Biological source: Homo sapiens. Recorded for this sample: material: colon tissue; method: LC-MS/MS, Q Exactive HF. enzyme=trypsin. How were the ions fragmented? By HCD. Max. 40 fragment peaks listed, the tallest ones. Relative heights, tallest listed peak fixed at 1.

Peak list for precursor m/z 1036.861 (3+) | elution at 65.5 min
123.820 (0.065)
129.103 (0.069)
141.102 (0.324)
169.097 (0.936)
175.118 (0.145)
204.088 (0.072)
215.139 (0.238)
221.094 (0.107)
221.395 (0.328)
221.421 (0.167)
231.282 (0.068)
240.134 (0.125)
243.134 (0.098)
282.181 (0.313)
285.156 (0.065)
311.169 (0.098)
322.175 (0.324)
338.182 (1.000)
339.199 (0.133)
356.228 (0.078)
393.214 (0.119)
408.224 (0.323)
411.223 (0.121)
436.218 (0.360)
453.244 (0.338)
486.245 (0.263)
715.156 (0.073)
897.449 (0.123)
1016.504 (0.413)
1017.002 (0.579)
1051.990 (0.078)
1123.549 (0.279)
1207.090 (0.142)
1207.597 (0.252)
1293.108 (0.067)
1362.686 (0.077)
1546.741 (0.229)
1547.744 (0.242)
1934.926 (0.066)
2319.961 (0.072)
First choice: ELPALGNPAAAAPPGPHPSPAAPEPLAYDYR picked at isotope +1
Confidence in the match: 0.90
Alternative assignments: none found
Mods: none | Formula: C142H211N37O42 | Monoisotopic mass: 3106.5512 Da | Bonds covered: 11 of 30 | Protein: Rho GTPase-activating protein 27 (ARHGAP27, Q6ZUM4) | Position in protein: 66-96 | Measured neutral mass: 3107.561 Da (M+1 peak) | Stretches of unproven order: E1-L2, P3-A4, L5-N7, P8-A12, P14-H17, P18-S19, P20-A22, P23-E24, P25-D29
Fragment assignments:
- 175.118: y1+
- 338.182: y2+
- 897.449: y7+
- 1123.549: y9+
- 1362.686: y12+
- 1546.741: y14+
- 1934.926: y18+
- 1016.504: y19++
- 1207.090: y24++
- 243.134: b2+
- 411.223: b4+
- 322.175: b3-H2O+
- 393.214: b4-H2O+
- 215.139: a2+
- 240.134: int. PAA
- 282.181: int. LPA
- 285.156: int. LGN
- 311.169: int. PAAA
- 453.244: int. PALGN
- 486.245: int. PPGPH
- 1017.002: y19++ M+1
- 1207.597: y24++ M+1
- 1547.744: y14+ M+1